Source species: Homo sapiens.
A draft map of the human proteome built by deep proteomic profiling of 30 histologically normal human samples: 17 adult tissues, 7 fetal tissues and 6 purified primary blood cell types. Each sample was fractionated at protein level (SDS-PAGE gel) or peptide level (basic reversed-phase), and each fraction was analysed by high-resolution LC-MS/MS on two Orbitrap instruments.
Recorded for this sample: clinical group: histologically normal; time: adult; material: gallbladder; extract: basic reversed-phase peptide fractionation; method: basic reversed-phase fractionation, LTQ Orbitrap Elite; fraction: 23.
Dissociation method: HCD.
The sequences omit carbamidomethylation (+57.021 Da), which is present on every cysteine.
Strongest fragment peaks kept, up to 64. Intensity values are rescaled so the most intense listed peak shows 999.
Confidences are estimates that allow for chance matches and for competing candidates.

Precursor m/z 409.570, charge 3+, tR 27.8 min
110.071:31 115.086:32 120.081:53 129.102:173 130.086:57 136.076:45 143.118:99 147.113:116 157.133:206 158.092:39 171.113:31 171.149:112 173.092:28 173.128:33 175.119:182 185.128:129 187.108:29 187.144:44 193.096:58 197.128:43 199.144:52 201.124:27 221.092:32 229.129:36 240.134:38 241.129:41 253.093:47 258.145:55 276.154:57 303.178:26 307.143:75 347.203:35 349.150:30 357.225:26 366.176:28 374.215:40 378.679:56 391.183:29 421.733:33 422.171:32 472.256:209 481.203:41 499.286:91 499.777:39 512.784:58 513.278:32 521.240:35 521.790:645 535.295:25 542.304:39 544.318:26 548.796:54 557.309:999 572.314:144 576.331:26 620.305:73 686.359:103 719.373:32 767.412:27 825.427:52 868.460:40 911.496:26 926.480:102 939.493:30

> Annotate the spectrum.
175.119 y1, 347.203 y3, 572.314 y5, 686.359 y6, 421.733 y7(2+), 472.256 y8(2+), 521.790 y9(2+), 557.309 y10(2+), 185.128 b2, 158.092 y1-NH3, 229.129 y2-NH3, 825.427 y7-NH3, 926.480 y8-NH3, 512.784 y9-H2O(2+), 513.278 y9-NH3(2+), 548.796 y10-NH3(2+), 157.133 a2, 143.118 internal AV-CO, 171.113 internal AV, 173.092 internal TA, 173.128 internal VT-CO, 201.124 internal VT, 357.225 internal VTR

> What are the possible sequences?
- IAVTRNPQTAR [0.99]

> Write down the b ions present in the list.
b2.

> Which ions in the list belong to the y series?
y1, y3, y5, y6, y7, y8, y9 and y10.

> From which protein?
Pyruvate kinase PKM (PKM, P14618), residues 451 to 461.

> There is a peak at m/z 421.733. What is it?
m/z 421.733, ion y7(2+), the last 7 residues (RNPQTAR), charge 2+.